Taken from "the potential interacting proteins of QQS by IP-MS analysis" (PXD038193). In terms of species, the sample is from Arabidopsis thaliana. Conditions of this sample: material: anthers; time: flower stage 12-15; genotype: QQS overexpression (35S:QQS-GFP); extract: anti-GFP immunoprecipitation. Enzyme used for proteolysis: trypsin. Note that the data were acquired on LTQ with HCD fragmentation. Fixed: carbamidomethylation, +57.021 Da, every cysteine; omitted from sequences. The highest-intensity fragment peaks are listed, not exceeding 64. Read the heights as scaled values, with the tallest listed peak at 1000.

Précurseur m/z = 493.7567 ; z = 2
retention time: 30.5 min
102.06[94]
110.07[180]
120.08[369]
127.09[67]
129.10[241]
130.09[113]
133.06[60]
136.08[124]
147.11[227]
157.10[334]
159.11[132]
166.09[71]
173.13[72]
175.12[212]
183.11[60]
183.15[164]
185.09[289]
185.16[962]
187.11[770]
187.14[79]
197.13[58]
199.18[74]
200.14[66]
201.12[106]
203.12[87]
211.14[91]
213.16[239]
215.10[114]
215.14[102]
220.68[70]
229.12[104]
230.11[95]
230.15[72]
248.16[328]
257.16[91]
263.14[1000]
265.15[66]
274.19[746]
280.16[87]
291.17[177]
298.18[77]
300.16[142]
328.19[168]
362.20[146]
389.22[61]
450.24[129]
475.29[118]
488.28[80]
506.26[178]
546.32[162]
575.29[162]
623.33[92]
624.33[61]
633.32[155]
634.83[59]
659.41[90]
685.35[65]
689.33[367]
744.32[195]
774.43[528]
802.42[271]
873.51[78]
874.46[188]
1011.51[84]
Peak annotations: 175.12 -> y1 +R, 274.19 -> y2 +V, 389.22 -> y3 +D, 575.29 -> y4 +W, 689.33 -> y5 +N, 802.42 -> y6 +L, 450.24 -> y7^2 +P, 185.09 -> b2 +SP, 298.18 -> b3 +L, 257.16 -> y2-17, 280.16 -> b3-18, 157.10 -> a2
Peptide candidates:
* SPLNWDVR: secure, 99%
Modifications: none
Chemical formula: C44H67N13O13
Theoretical neutral mass: 985.4981 Da
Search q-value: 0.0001
Observed mass: 985.499 Da
Order taken from the database: none
Probably mixed in: LVDLALASGK (2+), giving 147.11 -> y1, 213.16 -> b2, 291.17 -> y3, 328.19 -> b3, 362.20 -> y4, 475.29 -> y5, 546.32 -> y6, 659.41 -> y7, 774.43 -> y8